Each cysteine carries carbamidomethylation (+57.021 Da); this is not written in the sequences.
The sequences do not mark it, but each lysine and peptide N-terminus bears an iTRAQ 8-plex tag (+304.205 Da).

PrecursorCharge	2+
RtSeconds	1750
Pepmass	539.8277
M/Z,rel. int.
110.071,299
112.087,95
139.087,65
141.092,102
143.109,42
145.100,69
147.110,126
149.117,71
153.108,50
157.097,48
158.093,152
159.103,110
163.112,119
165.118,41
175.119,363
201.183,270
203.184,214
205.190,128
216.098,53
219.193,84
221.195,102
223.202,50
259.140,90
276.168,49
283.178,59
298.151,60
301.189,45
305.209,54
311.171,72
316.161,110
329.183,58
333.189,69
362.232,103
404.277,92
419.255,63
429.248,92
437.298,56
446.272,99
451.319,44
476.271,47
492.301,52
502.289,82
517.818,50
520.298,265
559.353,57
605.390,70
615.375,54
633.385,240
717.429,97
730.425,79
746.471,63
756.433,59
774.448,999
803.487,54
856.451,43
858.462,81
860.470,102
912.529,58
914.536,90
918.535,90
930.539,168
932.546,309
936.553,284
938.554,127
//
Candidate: GGTILGTR [firm]
Mods: only the fixed ones; Elemental formula: C39[13C]7H83N14[15N]O14; Precursor mass error: -3.8 ppm; Backbone bonds with an ion: 7 of 7; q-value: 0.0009; Observed mass: 1077.641 Da; Residues the ladder does not order: none
Ion assignments:
175.119	y1
276.168	y2
333.189	y3
446.272	y4
559.353	y5
717.429	y7
362.232	b1
419.255	b2
520.298	b3
633.385	b4
746.471	b5
803.487	b6
158.093	y1-NH3
259.140	y2-NH3
316.161	y3-NH3
429.248	y4-NH3
502.289	b3-H2O
615.375	b4-H2O
492.301	a3
605.390	a4
112.087	R-NH3 immonium

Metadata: Organism(s): Capra hircus. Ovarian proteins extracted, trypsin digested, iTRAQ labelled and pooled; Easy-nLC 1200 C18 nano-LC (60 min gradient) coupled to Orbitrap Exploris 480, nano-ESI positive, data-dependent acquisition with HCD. Sample conditions: strain: Anhui white goat; material: ovary; itraq mix: prepubertal and pubertal ovaries. The sample was digested using trypsin.